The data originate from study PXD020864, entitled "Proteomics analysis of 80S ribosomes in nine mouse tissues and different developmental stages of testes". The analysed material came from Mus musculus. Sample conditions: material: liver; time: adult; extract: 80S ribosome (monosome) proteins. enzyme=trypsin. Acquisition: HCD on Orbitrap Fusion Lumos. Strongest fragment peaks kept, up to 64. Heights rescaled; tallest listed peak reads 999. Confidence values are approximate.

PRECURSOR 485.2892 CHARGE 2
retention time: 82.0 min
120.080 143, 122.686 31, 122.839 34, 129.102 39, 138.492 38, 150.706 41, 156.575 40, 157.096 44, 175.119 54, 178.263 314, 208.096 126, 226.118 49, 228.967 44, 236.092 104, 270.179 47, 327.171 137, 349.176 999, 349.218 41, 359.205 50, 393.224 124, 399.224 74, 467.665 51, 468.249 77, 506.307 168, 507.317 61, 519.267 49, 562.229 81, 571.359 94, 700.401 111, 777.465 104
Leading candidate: [+43.0058]-LLEVIPSR
Match confidence: high
Formula: C43H76N12O13; Matched intensity: 15%; Bond coverage: 5 of 7; Source protein: Peroxisomal bifunctional enzyme (Ehhadh, Q9DBM2); Species: Mus musculus; Stretches of unproven order: V4-I5, P6-S7
What each peak is: 129.10 a1, 157.10 b1, 175.12 y1, 270.18 b2, 359.21 y3, 399.22 b3, 571.36 y5, 700.40 y6